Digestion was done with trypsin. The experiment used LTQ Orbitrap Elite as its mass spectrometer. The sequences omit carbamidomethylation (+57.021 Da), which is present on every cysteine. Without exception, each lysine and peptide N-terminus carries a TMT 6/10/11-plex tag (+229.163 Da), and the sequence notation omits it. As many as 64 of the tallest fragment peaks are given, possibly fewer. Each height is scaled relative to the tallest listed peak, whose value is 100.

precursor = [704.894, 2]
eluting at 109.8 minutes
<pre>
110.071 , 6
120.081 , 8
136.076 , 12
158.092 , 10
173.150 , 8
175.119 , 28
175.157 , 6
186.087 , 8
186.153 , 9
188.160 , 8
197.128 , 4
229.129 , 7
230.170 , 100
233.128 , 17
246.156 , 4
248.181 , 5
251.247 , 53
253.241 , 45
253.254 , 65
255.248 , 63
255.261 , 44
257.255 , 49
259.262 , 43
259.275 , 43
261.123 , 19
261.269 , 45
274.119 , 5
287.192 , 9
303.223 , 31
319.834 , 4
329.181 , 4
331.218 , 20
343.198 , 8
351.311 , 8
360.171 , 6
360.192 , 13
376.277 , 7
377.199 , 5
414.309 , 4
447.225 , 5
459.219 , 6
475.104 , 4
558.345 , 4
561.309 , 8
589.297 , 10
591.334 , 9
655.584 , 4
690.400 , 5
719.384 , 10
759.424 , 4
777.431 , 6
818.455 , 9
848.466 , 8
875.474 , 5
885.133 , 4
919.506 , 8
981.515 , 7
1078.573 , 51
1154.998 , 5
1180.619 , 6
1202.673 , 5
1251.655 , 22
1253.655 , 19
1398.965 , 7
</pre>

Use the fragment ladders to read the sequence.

From precursor m/z 704.894 and charge 2+, the neutral mass comes to 1407.773 Da.

Stepping through the y ions from the C-terminus, beginning from water plus a proton (19.018):
y1 175.119: +156.101 = R
y2 246.156: +71.037 = A
y3 377.199: +131.043 = M
y5 561.309: +184.110 = a gap that may be A + L/I (this step gives no order)
y7 719.384: +158.075 = a gap that may be A + S, or G + T (this step gives no order)
y8 818.455: +99.071 = V
y9 981.515: +163.060 = Y
y10 1078.573: +97.058 = P
Mass difference, last y ion to MH+: 330.21 = T with the terminal +229.16

Beginning at a proton (1.007), read the b ions from the N-terminus:
b1 331.218: +330.211 = T with the terminal +229.16
b3 591.334: +260.116 = a gap that may be L/I + M(+15.99), or P + Y (this step gives no order)
b4 690.400: +99.066 = V
b5 777.431: +87.031 = S
b6 848.466: +71.035 = A
b7 919.506: +71.040 = A

Across the two ladders, b 919.506 to the complement of y 377.199: 113.08 = L/I

The peptide that matches is TPYVSAAIMAR, with a calculated mass of 1407.775 Da. Telling L from I takes more than these masses.

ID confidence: 0.99
Peaks accounted for:
ion	m/z
y1	175.119
y2	246.156
y3	377.199
y5	561.309
y7	719.384
y7^2+	360.192
y8	818.455
y9	981.515
y10	1078.573
b1	331.218
b3	591.334
b4	690.400
b5	777.431
b6	848.466
b7	919.506
y1-17	158.092
y2-17	229.129
y3-17	360.171
b5-18	759.424
a1	303.223
int VSAA	329.181
int SAAI	343.198
int PYVS	447.225
int PYVSAA	589.297
imm. Y	136.076
cleaved tag	230.170